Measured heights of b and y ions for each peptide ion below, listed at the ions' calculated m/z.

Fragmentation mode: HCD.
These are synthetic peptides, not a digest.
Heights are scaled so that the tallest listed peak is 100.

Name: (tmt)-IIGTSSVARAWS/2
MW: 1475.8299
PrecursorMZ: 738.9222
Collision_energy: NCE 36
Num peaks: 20
292.129 9 y2
343.254 100 b1
456.338 34 b2
513.360 11 b3
519.267 5 y4
557.843 38 b9^2+
590.305 5 y5
593.361 14 b10^2+
614.407 10 b4
686.401 20 b11^2+
689.373 4 y6
701.440 7 b5
776.405 5 y7
788.472 19 b6
863.437 7 y8
887.540 14 b7
958.577 10 b8
964.485 4 y9
1021.506 34 y10
1134.590 44 y11

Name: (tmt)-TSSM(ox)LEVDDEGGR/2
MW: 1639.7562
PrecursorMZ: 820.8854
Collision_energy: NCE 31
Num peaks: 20
175.119 9 y1
289.162 34 y3
331.218 23 b1
418.204 100 y4
505.282 9 b3
533.231 80 y5
648.258 13 y6
652.317 4 b4
747.327 27 y7
765.401 9 b5
876.369 12 y8
894.444 19 b6
989.453 8 y9
993.512 8 b7
1108.539 37 b8
1136.489 3 y10
1223.566 49 b9
1310.553 11 y12
1352.609 13 b10
1466.652 7 b12

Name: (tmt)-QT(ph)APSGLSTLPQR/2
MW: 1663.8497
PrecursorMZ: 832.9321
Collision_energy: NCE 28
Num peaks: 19
175.119 15 y1
303.178 1 y2
358.229 51 b1
400.230 34 y3
513.314 17 y4
539.243 32 b2
610.280 17 b3
614.362 4 y5
701.394 10 y6
814.478 4 y7
851.386 3 b6
871.500 7 y8
958.532 3 y9
964.470 3 b7
1055.584 75 y10
1126.621 100 y11
1265.634 5 b10
1307.635 2 y12
1490.745 3 b12

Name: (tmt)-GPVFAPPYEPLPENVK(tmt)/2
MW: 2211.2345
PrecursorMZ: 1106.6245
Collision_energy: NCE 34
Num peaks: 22
287.192 11 b1
376.276 22 y1
384.244 2 b2
475.344 7 y2
483.313 22 b3
589.387 12 y3
630.381 66 b4
701.418 100 b5
756.419 32 y11^2+
798.471 7 b6
815.482 48 y5
928.567 2 y6
1025.619 31 y7
1058.587 3 b8
1154.662 4 y8
1187.630 12 b9
1317.725 2 y9
1397.767 5 b11
1414.778 6 y10
1494.819 2 b12
1511.831 30 y11
1582.868 3 y12

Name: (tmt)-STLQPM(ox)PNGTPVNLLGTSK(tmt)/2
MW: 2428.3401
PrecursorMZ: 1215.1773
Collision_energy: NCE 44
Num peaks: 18
317.202 42 b1
376.276 26 y1
418.250 100 b2
463.308 23 y2
531.334 68 b3
564.355 12 y3
579.358 1 y9^2+
621.377 42 y4
658.393 4 y11^2+
659.393 82 b4
734.461 23 y5
756.445 7 b5
847.545 13 y6
903.481 3 b6
961.588 11 y7
1060.656 1 y8
1157.709 18 y9
1258.757 1 y10

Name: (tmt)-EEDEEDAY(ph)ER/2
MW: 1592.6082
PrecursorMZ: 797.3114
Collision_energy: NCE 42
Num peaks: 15
175.119 99 y1
304.162 11 y2
359.213 45 b1
488.255 22 b2
547.191 10 y3
603.282 66 b3
618.228 100 y4
732.325 31 b4
733.255 13 y5
861.368 18 b5
976.394 75 b6
991.340 14 y7
1047.432 23 b7
1106.367 7 y8
1290.461 3 b8

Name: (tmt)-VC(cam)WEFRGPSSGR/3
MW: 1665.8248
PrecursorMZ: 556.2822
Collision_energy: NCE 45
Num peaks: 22
175.119 63 y1
232.140 11 y2
252.132 7 y5^2+
319.172 15 y3
329.239 58 b1
358.694 5 y7^2+
406.204 26 y4
432.228 42 y8^2+
489.269 97 b2
496.749 2 y9^2+
503.257 33 y5
554.284 9 b6^2+
560.279 100 y6
582.795 5 b7^2+
589.789 5 y10^2+
669.804 10 y11^2+
674.837 3 b9^2+
675.349 39 b3
718.353 1 b10^2+
746.864 5 b11^2+
804.391 44 b4
951.460 8 b5

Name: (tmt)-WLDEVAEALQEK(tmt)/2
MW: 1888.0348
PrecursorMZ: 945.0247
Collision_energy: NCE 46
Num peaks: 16
376.276 50 y1
416.250 85 b1
505.318 25 y2
529.334 24 b2
633.377 17 y3
644.361 100 b3
746.461 9 y4
773.403 57 b4
817.498 8 y5
872.472 26 b5
943.509 18 b6
946.541 2 y6
1017.578 3 y7
1072.551 15 b7
1116.646 1 y8
1143.588 6 b8

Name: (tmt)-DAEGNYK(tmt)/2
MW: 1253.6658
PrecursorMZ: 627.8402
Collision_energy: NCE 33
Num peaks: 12
345.197 100 b1
376.276 59 y1
416.234 45 b2
539.339 29 y2
545.277 92 b3
602.298 18 b4
653.382 20 y3
710.403 83 y4
716.341 22 b5
839.446 30 y5
879.405 37 b6
910.483 76 y6

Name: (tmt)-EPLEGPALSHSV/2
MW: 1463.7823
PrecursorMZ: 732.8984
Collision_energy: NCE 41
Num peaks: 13
205.118 5 y2
342.177 25 y3
429.209 9 y4
456.266 50 b2
569.350 38 b3
630.843 5 b10^2+
698.392 68 b4
755.414 100 b5
852.466 15 b6
923.504 80 b7
1036.588 30 b8
1106.584 9 y11
1123.620 24 b9

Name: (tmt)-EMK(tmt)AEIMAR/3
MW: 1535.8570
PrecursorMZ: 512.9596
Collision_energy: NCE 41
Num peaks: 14
175.119 56 y1
246.156 6 y2
359.213 17 b1
377.197 6 y3
424.259 10 b3^2+
459.778 18 b4^2+
490.281 22 y4
524.299 100 b5^2+
580.841 28 b6^2+
589.833 11 y8^2+
619.323 5 y5
646.361 10 b7^2+
690.360 59 y6
1047.618 2 y7

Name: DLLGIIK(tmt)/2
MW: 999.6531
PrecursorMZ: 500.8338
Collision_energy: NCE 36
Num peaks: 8
229.118 51 b2
342.202 10 b3
376.276 63 y1
399.224 19 b4
489.360 100 y2
602.444 16 y3
659.465 74 y4
772.549 11 y5

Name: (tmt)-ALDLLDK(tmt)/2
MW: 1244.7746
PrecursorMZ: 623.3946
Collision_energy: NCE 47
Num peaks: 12
301.207 91 b1
376.276 85 y1
414.291 32 b2
491.303 20 y2
529.318 100 b3
604.387 15 y3
642.402 12 b4
717.471 32 y4
755.486 3 b5
832.498 8 y5
870.513 4 b6
945.582 2 y6